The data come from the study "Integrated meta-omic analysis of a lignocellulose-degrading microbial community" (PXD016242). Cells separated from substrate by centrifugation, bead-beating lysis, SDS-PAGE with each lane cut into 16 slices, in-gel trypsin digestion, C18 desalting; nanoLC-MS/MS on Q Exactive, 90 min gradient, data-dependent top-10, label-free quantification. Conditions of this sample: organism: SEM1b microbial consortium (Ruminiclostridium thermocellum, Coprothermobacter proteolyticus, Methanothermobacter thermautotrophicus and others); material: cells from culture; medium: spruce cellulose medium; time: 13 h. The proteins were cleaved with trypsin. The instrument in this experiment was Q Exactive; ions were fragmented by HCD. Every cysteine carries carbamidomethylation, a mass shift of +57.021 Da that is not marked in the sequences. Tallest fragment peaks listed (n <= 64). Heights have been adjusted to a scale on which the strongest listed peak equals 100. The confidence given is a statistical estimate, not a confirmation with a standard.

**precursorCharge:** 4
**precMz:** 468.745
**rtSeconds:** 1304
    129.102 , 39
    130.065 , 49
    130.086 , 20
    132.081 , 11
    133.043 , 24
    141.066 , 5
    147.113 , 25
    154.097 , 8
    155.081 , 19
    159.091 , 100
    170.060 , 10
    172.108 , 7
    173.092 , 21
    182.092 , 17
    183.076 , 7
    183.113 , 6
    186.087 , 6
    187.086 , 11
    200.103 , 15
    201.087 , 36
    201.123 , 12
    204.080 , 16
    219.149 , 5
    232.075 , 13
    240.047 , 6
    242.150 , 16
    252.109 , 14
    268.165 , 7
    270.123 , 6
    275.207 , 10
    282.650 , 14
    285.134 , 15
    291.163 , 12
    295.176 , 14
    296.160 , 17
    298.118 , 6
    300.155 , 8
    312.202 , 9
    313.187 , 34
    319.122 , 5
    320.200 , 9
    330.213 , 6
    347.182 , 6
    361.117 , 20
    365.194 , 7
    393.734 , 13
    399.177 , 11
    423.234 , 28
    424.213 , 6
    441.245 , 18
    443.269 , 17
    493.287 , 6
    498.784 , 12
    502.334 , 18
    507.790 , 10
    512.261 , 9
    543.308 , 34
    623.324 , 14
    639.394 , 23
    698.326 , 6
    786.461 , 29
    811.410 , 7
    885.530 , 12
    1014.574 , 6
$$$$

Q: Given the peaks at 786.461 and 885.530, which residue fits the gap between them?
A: The residue matching the gap of 99.069 is valine (V), residue mass 99.068.

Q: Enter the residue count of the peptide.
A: Residues: 15.

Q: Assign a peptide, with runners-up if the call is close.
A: QALQWCAEVFHNLKK [0.99]

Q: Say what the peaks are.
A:
* 129.102 = y1-H2O
* 130.086 = y1-NH3
* 133.043 = Imm-C(cam)
* 147.113 = y1
* 159.091 = Imm-W
* 172.108 = a2
* 173.092 = int AE-CO
* 182.092 = b2-H2O
* 183.076 = b2-NH3
* 200.103 = b2
* 201.087 = int AE
* 204.080 = int CA-CO
* 232.075 = int CA
* 242.150 = int LQ
* 252.109 = int HN
* 275.207 = y2
* 285.134 = int FH
* 295.176 = b3-H2O
* 296.160 = b3-NH3
* 300.155 = int AEV
* 313.187 = b3
* 320.200 = y5++
* 361.117 = int CAE
* 365.194 = int HNL
* 393.734 = y6++
* 399.177 = int FHN
* 423.234 = b4-H2O
* 441.245 = b4
* 443.269 = y7++
* 493.287 = int HNLK
* 498.784 = y8-H2O++
* 502.334 = y4
* 507.790 = y8++
* 512.261 = int FHNL
* 543.308 = y9++
* 623.324 = y10++
* 639.394 = y5
* 786.461 = y6
* 885.530 = y7
* 1014.574 = y8

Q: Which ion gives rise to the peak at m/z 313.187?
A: Identity of m/z 313.187: b3 - the first 3 residues (QAL), charge 1+.

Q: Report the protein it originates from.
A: Enolase (eno, L7VLP4, Thermoclostridium stercorarium), residues 179 to 193.